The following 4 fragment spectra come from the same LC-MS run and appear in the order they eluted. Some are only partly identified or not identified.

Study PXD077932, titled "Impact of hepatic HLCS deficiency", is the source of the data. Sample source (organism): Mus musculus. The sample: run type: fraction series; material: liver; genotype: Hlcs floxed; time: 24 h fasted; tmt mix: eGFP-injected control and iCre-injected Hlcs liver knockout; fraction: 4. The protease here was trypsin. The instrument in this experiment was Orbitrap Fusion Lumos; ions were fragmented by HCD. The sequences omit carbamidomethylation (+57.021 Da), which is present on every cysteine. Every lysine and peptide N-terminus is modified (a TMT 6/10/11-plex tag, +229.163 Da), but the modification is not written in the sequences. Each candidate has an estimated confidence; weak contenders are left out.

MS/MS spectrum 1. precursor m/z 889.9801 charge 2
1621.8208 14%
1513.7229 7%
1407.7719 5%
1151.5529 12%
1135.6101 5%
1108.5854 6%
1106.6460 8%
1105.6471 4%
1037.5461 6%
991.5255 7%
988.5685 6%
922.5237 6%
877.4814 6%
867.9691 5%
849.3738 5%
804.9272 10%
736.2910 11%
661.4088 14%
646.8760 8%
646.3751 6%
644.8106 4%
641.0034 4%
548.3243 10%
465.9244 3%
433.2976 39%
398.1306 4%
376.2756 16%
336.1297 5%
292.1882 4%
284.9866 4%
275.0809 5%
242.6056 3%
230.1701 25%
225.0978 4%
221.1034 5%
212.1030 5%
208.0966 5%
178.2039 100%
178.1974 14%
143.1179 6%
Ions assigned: -
Putative peptide: unknown

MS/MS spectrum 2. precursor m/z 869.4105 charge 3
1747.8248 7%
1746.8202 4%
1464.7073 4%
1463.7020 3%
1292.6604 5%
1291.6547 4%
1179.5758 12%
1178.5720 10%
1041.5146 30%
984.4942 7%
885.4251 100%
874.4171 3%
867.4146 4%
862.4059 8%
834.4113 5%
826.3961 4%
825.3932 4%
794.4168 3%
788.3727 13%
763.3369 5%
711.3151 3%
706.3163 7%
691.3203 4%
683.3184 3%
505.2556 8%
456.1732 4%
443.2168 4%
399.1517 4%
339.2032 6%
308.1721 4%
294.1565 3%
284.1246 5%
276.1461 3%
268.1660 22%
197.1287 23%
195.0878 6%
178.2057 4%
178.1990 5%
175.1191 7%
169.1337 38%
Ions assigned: -
Putative peptide: no confident match

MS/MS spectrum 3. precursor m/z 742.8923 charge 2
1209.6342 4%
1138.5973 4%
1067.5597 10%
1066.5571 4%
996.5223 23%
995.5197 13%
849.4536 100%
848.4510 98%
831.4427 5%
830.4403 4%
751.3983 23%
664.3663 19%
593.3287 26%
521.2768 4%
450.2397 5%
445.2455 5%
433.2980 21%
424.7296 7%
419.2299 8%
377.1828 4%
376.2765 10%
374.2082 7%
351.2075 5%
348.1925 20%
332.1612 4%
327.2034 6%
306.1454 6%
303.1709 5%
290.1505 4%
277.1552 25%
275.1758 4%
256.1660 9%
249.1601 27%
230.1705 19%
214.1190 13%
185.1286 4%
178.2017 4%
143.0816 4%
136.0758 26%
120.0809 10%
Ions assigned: -
Putative peptide: no confident match

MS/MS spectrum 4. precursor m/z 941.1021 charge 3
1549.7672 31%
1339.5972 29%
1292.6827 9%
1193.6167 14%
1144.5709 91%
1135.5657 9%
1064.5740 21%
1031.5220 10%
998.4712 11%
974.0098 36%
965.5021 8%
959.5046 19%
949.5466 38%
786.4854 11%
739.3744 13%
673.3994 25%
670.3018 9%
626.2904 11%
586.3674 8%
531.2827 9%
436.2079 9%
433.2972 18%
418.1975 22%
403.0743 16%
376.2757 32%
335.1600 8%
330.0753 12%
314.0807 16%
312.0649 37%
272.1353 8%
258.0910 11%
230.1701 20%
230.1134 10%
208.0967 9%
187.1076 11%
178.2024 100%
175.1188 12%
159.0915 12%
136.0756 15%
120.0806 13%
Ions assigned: -
Putative peptide: not identified